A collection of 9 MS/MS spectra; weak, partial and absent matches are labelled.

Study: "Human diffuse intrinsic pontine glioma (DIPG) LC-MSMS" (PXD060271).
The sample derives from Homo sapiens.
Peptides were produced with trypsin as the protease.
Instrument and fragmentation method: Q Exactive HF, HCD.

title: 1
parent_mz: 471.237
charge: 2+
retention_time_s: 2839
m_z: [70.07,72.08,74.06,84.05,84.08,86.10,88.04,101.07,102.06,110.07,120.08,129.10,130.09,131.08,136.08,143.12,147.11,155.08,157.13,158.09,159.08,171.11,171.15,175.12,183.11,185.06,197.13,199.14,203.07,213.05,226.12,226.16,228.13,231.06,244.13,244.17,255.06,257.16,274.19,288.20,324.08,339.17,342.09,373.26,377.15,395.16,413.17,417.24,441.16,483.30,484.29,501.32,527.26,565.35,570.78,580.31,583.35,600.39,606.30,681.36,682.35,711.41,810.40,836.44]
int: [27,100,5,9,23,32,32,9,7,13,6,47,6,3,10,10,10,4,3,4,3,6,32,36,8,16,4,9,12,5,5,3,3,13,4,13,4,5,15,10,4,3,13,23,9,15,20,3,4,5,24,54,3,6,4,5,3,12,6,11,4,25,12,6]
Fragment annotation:
- 175.12: y1 +R
- 274.19: y2 +V
- 373.26: y3 +V
- 501.32: y4 +Q
- 600.39: y5 +V
- 711.41: y6 +E(-h2o)
- 231.06: b2 +DD
- 342.09: b3 +E(-h2o)
- 441.16: b4 +V
- 158.09: y1-NH3
- 257.16: y2-NH3
- 483.30: y4-H2O
- 484.29: y4-NH3
- 583.35: y5-NH3
- 213.05: b2-H2O
- 324.08: b3-H2O
- 88.04: a1
- 203.07: a2
- 413.17: a4
- 171.15: VV-CO internal
- 199.14: VV internal
- 228.13: VQ internal
- 339.17: E(-h2o)VQ internal
- 72.08: imm(V)
- 84.05: imm(Q-NH3)
- 101.07: imm(Q)
Top candidate: DDE(-h2o)VQVVR
Match probability: 0.85
Could also be: another sequence or form [0.15]
Theoretical neutral mass: 940.4614 Da

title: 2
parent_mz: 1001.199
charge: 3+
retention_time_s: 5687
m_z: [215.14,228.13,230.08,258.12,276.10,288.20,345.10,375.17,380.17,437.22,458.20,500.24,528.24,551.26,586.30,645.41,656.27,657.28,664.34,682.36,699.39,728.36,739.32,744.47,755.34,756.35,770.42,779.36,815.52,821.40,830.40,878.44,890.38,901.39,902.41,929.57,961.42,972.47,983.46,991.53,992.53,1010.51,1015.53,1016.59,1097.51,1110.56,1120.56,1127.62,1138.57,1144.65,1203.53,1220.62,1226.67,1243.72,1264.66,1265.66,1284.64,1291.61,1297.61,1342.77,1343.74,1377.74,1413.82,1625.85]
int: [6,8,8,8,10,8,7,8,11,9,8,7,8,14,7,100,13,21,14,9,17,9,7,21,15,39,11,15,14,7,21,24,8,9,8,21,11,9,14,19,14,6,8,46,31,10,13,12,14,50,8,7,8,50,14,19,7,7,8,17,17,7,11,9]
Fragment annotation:
- 288.20: y2 +LR
- 645.41: y5 +PLF
- 744.47: y6 +V
- 815.52: y7 +A
- 929.57: y8 +N
- 1016.59: y9 +S
- 1144.65: y10 +Q
- 1243.72: y11 +V
- 1342.77: y12 +V
- 1413.82: y13 +A
- 1265.66: y24²⁺
- 258.12: b2 +WA
- 586.30: b5 +LTN
- 699.39: b6 +I
- 770.42: b7 +A
- 1015.53: b10 +SGT
- 1127.62: y10-NH3
- 1226.67: y11-NH3
- 682.36: b6-NH3
- 215.14: LT internal
- 228.13: NI internal
Top candidate: WALTNIASGTSEQTQAVVQSNAVPLFLR
Match probability: 0.99
Theoretical neutral mass: 3000.5669 Da

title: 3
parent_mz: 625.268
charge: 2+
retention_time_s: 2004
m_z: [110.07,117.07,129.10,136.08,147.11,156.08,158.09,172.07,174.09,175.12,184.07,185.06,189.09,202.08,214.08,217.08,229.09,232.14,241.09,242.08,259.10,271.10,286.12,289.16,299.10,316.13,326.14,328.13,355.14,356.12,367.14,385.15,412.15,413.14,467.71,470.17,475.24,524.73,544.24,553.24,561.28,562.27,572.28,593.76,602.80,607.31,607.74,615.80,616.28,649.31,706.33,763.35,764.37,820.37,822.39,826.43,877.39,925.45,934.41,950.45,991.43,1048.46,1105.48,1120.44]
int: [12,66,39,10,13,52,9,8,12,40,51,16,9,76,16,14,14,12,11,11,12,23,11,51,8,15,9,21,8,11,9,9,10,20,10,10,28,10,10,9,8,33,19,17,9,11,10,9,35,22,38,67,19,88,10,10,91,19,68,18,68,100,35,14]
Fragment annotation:
- 175.12: y1 +R
- 232.14: y2 +G
- 289.16: y3 +G
- 475.24: y4 +W
- 562.27: y5 +S
- 649.31: y6 +S
- 706.33: y7 +G
- 763.35: y8 +G
- 820.37: y9 +G
- 877.39: y10 +G
- 934.41: y11 +G
- 467.71: y11²⁺
- 991.43: y12 +G
- 1048.46: y13 +G
- 524.73: y13²⁺
- 1105.48: y14 +G
- 553.24: y14²⁺
- 202.08: b2 +(cam)-SG
- 259.10: b3 +G
- 316.13: b4 +G
- 158.09: y1-NH3
- 544.24: y14-H2O²⁺
- 184.07: b2-H2O
- 241.09: b3-H2O
- 355.14: b5-H2O
- 412.15: b6-H2O
- 117.07: a1
- 174.09: a2
- 172.07: GGG internal
- 229.09: GGGG internal
Top candidate: (cam)-SGGGGGGGGSSWGGR
Match probability: 0.80
Could also be: another sequence or form [0.20]

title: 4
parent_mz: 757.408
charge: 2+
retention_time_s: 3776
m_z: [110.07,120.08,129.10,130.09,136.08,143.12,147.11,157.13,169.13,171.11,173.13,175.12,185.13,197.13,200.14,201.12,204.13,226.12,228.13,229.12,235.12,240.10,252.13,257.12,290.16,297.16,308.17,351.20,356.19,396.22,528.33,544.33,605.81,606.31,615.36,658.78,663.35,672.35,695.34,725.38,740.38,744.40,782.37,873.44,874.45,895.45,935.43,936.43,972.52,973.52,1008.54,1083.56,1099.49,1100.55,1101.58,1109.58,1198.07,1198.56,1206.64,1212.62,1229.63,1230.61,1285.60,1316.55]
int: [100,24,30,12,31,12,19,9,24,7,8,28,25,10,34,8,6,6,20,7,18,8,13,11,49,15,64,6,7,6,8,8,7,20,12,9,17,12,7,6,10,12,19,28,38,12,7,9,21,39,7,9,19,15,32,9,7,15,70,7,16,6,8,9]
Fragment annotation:
- 147.11: y1 +K
- 695.34: y5
- 782.37: y6 +S
- 895.45: y7 +I
- 1008.54: y8 +I
- 1109.58: y9 +T
- 1206.64: y10 +P
- 672.35: y11²⁺ +H
- 171.11: b2 +GI
- 308.17: b3 +H
- 129.10: y1-H2O
- 130.09: y1-NH3
- 663.35: y11-H2O²⁺
- 290.16: b3-H2O
- 143.12: a2
- 110.07: imm(H)
- 120.08: imm(F)
Top candidate: GIHPTIISE(cam)SFQK
Match probability: 0.70
Could also be: another sequence or form [0.30]

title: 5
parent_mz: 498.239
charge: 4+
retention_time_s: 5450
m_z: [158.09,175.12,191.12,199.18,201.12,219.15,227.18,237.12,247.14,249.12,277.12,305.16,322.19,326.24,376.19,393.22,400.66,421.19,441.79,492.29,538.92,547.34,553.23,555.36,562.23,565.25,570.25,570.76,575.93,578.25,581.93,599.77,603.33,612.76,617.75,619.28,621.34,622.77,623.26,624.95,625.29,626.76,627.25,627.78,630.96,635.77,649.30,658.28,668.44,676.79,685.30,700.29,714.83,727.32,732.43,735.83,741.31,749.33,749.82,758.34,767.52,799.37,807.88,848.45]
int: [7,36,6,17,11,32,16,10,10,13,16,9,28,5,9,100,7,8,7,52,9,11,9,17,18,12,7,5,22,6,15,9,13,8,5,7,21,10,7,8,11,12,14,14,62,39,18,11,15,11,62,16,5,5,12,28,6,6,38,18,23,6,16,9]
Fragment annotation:
- 175.12: y1 +R
- 322.19: y2 +F
- 393.22: y3 +A
- 492.29: y4 +V
- 621.34: y5 +E
- 622.77: y10²⁺
- 658.28: y11²⁺ +A
- 714.83: y12²⁺ +L
- 758.34: y13²⁺ +S
- 807.88: y14²⁺ +V
- 247.14: b2 +VF
- 376.19: b3 +E
- 158.09: y1-NH3
- 305.16: y2-NH3
- 603.33: y5-H2O
- 749.33: y13-H2O²⁺
- 749.82: y13-NH3²⁺
- 799.37: y14-NH3²⁺
- 219.15: a2
Top candidate: VFEVSLADLQNDEVAFR with a potassium ion in place of a proton (+37.956 Da); the site is not settled
Match probability: 0.90

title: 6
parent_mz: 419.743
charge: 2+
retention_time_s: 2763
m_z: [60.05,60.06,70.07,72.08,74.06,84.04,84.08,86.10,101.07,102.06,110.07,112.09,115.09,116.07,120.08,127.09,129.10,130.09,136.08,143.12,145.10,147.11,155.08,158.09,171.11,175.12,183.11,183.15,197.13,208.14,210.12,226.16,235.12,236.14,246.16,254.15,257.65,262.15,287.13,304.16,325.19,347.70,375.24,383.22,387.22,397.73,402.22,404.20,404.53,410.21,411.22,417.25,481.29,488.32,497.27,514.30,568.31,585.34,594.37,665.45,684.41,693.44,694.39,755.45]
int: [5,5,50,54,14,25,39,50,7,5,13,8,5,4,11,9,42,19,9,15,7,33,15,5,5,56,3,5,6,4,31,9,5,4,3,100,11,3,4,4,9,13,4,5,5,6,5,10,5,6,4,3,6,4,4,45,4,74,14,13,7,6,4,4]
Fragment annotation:
- 175.12: y1 +R
- 304.16: y2 +E
- 417.25: y3 +I
- 514.30: y4 +P
- 257.65: y4²⁺
- 585.34: y5 +A
- 684.41: y6 +V
- 755.45: y7 +A
- 155.08: b2 +T(-h2o)A
- 254.15: b3 +V
- 325.19: b4 +A
- 158.09: y1-NH3
- 287.13: y2-NH3
- 497.27: y4-NH3
- 568.31: y5-NH3
- 236.14: b3-H2O
- 127.09: a2
- 226.16: a3
- 143.12: AV-CO internal
- 171.11: AV internal
- 411.22: APIE internal
- 70.07: imm(P)
- 72.08: imm(V)
- 84.04: imm(E-H2O)
- 86.10: imm(L/I)
- 102.06: imm(E)
- 112.09: imm(R-NH3)
Top candidate: T(-h2o)AVAPIER
Match probability: 0.90
Theoretical neutral mass: 837.4709 Da

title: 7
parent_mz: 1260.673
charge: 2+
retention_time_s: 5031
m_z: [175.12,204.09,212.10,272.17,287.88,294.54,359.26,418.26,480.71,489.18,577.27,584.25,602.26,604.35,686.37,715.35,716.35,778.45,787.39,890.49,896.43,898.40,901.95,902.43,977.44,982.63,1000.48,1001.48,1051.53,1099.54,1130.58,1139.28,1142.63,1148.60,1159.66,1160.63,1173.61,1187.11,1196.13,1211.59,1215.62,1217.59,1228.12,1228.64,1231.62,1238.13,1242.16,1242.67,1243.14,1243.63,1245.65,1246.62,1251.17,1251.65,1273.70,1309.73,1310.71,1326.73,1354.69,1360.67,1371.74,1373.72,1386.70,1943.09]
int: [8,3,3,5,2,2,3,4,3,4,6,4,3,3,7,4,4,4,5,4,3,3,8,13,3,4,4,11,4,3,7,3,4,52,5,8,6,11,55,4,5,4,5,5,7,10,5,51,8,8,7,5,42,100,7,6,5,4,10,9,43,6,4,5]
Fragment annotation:
- 418.26: y4
- 604.35: y5 +W
- 1148.60: y11
- 1360.67: y13 +PD
- 1943.09: y18
- 577.27: b5
- 890.49: b8 +VTL
- 1159.66: b10 +LR
- 1371.74: b12 +PD
- 686.37: b12²⁺
- 901.95: b17²⁺
- 1051.53: b19²⁺ +LW
- 1130.58: b21²⁺ +TG
- 1187.11: b22²⁺ +I
- 1246.62: y12-NH3
- 1173.61: y22-NH3²⁺
- 1142.63: b10-NH3
- 1354.69: b12-NH3
- 1251.17: precursor-H2O²⁺
- 1251.65: precursor-NH3²⁺
Top candidate: RGSFEVTLLRPDGSSAELWTGIK picked at isotope +1
Match probability: 0.90
Theoretical neutral mass: 2518.3180 Da

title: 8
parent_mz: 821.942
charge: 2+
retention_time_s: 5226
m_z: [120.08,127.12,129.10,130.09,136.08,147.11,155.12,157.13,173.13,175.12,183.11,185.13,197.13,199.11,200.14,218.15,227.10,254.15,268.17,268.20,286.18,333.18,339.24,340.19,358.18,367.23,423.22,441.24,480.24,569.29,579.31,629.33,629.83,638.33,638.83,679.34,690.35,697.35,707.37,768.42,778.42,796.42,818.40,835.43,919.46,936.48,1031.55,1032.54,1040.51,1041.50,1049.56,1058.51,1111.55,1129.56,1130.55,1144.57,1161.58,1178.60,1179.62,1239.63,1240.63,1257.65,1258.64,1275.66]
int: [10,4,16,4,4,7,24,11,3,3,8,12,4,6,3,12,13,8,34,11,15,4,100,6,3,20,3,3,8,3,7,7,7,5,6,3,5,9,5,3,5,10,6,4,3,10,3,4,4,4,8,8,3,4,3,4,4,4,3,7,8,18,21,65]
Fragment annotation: no ion series assigned
Top candidate: no reliable match

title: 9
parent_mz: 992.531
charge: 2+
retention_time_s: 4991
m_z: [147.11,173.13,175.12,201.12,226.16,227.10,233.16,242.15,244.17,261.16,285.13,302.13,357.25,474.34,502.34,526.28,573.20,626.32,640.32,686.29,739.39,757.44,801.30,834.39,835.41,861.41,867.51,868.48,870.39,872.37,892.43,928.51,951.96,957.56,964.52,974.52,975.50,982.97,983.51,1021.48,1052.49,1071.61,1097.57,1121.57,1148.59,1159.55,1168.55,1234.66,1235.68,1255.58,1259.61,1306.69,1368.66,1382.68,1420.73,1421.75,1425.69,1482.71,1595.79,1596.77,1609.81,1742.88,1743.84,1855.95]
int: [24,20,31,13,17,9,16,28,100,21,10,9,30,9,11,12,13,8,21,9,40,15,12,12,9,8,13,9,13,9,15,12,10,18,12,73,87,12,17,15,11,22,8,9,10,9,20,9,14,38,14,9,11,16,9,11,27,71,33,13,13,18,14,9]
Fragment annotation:
- 175.12: y1 +R
- 892.43: y7
- 1021.48: y8 +E
- 1168.55: y9 +F
- 1255.58: y10 +S
- 1368.66: y11 +L
- 1425.69: y12 +G
- 1482.71: y13 +G
- 1595.79: y14 +I
- 1742.88: y15 +F
- 1855.95: y16 +L
- 502.34: b4
- 1609.81: b14
- 474.34: a4
- 983.51: precursor-H2O²⁺
Top candidate: KLFIGGLSFETTE(cam)ESLR
Match probability: 0.30
Could also be: KLFIGGLSFETTEE(cam)SLR [0.30]; KLFIGGLSFE(cam)TTEESLR [0.10]; another sequence or form [0.30]
These differ only in where the modification sits.